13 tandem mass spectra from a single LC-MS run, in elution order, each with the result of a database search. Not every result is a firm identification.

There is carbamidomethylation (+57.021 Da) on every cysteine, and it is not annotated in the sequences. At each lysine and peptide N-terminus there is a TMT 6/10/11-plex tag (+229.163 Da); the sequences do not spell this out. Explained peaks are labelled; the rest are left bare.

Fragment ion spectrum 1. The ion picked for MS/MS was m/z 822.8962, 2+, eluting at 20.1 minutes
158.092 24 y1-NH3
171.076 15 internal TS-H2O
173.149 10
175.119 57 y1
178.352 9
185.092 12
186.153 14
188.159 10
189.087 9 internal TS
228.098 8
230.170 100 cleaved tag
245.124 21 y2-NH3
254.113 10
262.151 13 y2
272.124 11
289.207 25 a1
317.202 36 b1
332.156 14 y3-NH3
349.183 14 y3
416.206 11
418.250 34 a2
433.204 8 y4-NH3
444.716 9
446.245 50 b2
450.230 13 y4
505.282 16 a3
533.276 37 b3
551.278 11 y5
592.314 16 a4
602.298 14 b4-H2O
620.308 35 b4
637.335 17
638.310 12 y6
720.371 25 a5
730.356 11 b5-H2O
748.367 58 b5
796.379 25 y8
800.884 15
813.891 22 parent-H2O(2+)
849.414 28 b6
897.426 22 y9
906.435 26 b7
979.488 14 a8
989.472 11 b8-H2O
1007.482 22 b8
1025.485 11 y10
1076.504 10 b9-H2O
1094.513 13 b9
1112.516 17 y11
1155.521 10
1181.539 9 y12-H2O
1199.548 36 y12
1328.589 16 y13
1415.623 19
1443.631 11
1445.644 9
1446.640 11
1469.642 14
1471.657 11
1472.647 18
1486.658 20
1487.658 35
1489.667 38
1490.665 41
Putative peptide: SESSQTGTSTTSSR, 99%

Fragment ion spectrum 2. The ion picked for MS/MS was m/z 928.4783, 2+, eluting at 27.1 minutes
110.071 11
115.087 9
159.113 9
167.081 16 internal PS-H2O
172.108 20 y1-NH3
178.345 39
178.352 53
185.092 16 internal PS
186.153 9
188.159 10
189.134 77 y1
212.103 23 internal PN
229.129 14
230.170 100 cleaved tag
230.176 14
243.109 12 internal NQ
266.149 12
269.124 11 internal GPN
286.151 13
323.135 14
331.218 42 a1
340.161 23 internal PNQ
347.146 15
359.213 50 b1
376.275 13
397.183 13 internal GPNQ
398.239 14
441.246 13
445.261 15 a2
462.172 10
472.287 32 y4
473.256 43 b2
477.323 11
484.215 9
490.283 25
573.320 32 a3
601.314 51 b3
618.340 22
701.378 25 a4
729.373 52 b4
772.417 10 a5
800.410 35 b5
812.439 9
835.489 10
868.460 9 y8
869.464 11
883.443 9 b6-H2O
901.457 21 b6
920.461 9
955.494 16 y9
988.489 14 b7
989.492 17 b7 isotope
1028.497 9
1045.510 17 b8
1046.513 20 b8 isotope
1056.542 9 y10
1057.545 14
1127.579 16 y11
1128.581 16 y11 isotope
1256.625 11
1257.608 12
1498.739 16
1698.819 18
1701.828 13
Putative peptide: ENQQATSGPNQPSVR(+14.02), 90%

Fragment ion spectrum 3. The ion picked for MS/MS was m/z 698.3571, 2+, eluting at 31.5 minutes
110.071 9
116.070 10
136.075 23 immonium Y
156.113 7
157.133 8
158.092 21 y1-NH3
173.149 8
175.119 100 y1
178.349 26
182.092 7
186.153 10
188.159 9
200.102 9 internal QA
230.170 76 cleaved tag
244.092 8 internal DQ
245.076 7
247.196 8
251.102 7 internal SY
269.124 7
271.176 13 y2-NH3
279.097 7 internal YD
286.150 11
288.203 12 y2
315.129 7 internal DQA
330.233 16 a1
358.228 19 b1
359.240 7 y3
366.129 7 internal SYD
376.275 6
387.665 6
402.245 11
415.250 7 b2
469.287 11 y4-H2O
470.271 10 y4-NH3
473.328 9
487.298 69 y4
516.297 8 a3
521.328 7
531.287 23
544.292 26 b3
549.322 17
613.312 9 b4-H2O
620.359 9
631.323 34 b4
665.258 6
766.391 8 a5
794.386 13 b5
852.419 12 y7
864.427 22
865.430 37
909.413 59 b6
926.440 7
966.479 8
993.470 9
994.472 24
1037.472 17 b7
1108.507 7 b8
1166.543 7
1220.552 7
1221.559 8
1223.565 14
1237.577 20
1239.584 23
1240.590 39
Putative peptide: QGESYDQAIR, 99%

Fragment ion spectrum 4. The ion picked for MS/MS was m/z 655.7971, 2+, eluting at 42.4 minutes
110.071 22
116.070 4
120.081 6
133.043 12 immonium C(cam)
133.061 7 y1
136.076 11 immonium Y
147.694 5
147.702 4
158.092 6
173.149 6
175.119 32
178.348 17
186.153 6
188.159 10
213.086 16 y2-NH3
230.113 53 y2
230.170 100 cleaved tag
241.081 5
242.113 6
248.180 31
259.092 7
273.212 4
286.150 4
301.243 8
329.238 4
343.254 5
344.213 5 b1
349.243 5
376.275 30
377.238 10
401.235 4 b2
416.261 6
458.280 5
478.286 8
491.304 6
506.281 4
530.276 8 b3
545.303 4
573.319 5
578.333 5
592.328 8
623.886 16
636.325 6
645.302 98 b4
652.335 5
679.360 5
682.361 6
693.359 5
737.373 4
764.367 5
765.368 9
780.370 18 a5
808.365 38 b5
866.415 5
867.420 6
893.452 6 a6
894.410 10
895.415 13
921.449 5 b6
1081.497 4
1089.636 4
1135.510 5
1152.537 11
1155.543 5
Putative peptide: NGEDYICPN, 99%

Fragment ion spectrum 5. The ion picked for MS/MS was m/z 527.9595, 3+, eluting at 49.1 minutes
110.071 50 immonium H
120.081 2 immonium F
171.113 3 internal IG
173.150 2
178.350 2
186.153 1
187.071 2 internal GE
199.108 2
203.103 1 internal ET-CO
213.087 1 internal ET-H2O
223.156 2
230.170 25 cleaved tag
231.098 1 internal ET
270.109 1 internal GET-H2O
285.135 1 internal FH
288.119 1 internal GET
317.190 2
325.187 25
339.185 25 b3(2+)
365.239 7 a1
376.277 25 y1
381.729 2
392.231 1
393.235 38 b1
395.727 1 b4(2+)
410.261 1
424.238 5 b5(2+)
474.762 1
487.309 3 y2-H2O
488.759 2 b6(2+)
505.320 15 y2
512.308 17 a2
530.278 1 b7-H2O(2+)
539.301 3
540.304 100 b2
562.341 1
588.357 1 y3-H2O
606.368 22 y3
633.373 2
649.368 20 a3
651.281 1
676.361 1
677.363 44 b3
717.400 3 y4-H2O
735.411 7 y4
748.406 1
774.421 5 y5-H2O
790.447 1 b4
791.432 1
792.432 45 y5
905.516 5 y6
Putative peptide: YFHIGETEK, 99%

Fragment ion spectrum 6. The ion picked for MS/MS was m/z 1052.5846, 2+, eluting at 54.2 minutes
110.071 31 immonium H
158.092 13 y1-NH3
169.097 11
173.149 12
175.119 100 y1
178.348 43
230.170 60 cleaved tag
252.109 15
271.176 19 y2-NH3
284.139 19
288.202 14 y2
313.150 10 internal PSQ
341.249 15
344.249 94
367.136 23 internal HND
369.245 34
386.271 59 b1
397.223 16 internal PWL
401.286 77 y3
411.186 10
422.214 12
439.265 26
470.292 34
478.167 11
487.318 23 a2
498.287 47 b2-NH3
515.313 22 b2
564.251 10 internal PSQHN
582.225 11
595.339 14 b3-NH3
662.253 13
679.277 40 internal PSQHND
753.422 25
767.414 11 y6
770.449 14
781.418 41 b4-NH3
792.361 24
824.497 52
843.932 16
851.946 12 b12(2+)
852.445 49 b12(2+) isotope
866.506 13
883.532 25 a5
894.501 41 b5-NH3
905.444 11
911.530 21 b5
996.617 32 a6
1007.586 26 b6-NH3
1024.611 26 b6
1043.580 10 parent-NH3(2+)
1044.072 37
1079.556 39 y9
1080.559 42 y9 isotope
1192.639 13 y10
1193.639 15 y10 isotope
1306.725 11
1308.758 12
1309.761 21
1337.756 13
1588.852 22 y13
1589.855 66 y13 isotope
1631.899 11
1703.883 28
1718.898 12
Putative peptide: REPWLLPSQHNDIIR with an M+1 precursor, 50%; REPWLLPSQ(+0.98)HNDIIR, 45%
Deamidation and a 13C precursor both add about 1 Da.

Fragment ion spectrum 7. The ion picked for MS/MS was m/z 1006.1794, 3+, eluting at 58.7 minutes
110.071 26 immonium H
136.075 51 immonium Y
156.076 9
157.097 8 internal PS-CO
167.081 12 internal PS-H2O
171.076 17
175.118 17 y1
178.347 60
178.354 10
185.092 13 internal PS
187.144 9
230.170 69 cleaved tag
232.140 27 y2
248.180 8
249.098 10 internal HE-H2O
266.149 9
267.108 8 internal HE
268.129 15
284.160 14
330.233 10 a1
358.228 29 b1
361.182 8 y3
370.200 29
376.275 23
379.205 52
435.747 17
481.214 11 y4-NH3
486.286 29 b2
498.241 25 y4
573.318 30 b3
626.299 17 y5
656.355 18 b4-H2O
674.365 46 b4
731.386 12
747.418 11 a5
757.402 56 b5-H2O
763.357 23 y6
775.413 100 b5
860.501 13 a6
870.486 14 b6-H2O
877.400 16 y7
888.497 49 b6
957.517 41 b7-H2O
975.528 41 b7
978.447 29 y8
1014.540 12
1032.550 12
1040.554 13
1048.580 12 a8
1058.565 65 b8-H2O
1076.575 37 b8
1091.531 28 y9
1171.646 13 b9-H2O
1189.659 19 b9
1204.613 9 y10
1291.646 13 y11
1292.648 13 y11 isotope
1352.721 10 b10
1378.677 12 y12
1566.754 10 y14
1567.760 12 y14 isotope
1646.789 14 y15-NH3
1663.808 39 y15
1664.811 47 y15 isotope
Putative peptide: QQSTTLSTLYPSTSSLLTNHQHEGR with an M+1 precursor, 99%

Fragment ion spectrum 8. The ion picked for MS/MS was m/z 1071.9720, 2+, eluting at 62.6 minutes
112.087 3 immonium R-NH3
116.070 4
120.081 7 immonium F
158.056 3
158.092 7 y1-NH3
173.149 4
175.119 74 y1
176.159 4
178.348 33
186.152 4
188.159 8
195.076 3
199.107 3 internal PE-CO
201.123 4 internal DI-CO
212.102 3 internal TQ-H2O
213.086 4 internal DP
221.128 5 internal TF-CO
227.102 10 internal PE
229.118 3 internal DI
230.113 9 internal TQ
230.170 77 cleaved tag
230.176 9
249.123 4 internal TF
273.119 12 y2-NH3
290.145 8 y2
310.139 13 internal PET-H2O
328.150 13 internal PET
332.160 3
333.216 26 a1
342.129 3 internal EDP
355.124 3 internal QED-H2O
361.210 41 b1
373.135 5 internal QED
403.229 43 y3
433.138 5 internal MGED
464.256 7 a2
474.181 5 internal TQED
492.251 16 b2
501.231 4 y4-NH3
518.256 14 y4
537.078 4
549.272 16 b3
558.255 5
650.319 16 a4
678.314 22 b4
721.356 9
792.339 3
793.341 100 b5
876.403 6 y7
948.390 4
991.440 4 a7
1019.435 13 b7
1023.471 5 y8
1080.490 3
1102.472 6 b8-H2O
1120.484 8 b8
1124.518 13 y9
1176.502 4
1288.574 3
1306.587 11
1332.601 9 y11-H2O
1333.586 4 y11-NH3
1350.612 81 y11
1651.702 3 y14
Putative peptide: MMGEDPETFTQEDIDR, 99%

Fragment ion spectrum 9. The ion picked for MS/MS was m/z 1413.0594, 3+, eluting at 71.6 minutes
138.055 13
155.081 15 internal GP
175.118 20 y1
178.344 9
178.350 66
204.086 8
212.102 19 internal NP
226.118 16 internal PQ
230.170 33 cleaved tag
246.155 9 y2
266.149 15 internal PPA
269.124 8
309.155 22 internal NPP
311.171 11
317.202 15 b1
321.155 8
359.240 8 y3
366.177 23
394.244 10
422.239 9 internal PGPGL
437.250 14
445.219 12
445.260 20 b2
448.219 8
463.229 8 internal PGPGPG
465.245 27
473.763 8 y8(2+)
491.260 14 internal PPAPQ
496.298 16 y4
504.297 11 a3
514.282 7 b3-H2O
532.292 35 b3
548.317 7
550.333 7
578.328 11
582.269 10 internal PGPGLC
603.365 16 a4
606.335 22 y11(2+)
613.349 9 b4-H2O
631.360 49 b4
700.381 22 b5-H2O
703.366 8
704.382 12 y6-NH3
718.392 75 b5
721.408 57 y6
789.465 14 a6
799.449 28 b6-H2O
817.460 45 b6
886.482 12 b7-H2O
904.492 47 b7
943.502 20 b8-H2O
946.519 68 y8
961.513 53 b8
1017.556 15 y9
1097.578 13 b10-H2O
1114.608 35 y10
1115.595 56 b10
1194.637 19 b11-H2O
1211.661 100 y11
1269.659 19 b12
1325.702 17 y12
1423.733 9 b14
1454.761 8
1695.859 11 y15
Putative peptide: SQSVSVSGPGPGPGPGLCPGPN(+0.98)VLLNQQNPPAPQPQHLAR, 55%; SQSVSVSGPGPGPGPGLCPGPNVLLNQQNPPAPQPQHLAR with an M+1 precursor, 15%; SQSVSVSGPGPGPGPGLCPGPNVLLNQQ(+0.98)NPPAPQPQHLAR, 10%; SQSVSVSGPGPGPGPGLCPGPNVLLN(+0.98)QQNPPAPQPQHLAR, 5%; another sequence or form, 15%
Deamidation and a 13C precursor both add about 1 Da.

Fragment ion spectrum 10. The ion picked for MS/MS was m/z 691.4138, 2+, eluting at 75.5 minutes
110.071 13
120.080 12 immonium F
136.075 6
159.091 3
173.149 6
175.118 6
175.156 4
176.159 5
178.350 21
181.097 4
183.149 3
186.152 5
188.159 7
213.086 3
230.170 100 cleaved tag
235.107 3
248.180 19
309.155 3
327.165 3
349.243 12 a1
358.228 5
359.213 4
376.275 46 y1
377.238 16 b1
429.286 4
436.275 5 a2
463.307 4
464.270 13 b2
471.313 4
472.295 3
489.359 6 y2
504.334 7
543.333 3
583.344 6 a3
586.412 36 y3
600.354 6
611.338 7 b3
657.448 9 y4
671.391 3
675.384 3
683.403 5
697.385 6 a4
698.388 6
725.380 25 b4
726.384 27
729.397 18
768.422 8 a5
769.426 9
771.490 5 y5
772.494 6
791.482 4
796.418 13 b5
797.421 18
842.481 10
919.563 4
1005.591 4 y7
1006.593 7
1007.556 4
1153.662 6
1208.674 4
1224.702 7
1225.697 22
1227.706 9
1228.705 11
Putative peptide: FSFNAPLK, 99%

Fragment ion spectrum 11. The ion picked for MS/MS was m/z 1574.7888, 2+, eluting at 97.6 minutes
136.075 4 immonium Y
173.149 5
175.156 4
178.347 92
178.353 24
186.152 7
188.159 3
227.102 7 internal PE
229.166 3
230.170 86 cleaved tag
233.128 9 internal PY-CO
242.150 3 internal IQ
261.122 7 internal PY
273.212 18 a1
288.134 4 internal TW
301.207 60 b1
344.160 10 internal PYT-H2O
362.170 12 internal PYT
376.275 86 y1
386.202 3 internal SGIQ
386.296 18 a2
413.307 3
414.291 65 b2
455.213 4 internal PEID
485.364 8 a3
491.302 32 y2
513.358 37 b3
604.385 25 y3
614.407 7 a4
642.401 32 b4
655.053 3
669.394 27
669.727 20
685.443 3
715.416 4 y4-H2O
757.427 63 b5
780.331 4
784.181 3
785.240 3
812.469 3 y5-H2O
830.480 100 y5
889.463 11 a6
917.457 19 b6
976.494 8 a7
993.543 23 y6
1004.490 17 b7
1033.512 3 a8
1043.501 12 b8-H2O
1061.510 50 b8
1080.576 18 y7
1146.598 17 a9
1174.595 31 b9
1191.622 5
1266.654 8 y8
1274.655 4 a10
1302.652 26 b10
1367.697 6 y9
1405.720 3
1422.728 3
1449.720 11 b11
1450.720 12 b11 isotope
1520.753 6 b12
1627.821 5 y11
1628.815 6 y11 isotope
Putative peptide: AIVEDCSGIQFAPYTWSYPEIDK with an M+1 precursor, 99%

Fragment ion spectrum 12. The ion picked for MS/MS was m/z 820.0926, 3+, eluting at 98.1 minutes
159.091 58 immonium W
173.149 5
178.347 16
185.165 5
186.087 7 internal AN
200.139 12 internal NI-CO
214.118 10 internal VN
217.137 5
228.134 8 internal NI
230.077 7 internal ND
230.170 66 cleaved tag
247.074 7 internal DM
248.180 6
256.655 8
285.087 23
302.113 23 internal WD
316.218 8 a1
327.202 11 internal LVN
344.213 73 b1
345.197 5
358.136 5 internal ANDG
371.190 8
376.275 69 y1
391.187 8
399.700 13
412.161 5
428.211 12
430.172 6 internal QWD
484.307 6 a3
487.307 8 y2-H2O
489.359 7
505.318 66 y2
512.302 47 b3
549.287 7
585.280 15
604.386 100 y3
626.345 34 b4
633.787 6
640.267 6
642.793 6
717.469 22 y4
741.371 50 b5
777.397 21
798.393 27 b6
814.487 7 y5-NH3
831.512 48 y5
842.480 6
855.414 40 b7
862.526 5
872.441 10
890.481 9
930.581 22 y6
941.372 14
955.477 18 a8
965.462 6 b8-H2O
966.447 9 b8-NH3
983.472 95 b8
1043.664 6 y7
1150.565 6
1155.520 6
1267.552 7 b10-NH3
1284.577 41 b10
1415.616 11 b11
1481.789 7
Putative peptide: NPANDGGQWDMLVNIVEK, 99%

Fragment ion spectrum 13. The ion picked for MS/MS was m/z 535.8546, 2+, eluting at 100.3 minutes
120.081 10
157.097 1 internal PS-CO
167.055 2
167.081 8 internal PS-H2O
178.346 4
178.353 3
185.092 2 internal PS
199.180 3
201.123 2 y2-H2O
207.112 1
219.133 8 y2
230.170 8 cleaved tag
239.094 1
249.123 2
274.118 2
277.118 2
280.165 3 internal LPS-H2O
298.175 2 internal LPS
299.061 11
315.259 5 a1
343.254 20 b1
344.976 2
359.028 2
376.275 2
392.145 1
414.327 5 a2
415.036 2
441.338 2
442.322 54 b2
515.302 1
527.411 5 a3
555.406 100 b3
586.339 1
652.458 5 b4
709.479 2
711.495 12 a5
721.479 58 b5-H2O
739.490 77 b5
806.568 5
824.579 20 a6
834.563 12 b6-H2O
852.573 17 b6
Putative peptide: LVLPSLIS, 99%

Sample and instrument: The study's record names Homo sapiens and Mus musculus. Sample details: material: patient-derived xenograft tumor; clinical group: ER-positive breast cancer; fraction: 05. Digested with trypsin. Precursors were fragmented using HCD; instrument: LTQ Orbitrap.